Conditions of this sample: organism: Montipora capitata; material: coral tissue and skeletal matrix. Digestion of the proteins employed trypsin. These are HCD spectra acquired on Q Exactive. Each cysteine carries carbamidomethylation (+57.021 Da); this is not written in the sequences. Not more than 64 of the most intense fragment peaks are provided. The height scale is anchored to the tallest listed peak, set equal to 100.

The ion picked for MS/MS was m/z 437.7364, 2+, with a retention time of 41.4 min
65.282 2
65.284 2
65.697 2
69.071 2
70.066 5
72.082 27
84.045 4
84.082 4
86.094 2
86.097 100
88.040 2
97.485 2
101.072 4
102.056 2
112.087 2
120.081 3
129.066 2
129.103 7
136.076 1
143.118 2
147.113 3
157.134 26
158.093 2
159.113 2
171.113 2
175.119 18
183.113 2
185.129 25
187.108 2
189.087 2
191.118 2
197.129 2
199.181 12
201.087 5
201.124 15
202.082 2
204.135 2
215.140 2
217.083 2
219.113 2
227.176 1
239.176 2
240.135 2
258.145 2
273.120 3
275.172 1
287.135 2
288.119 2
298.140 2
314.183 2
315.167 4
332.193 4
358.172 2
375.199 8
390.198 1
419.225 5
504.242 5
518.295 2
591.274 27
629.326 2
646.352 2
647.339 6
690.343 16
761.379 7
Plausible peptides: {"LAVSEAER": "99%"}
Mods: none
Calculated mass: 873.4556 Da
Mass error: +3.0 ppm
Matched intensity: 71%
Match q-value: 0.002
Observed mass: 873.458 Da
Residues the ladder does not order: A6-E7
Peaks accounted for:
72.082,V immonium
84.045,E-H2O immonium
86.097,L/I immonium
102.056,E immonium
112.087,R-NH3 immonium
143.118,internal AV-CO
157.134,a2
158.093,y1-NH3
159.113,internal VS-CO
171.113,internal AV
175.119,y1
185.129,b2
187.108,internal VS
189.087,internal SE-CO
201.087,internal EA
217.083,internal SE
240.135,internal AVS-H2O
258.145,internal AVS
287.135,y2-NH3
288.119,internal SEA
358.172,y3-NH3
375.199,y3
504.242,y4
591.274,y5
690.343,y6
761.379,y7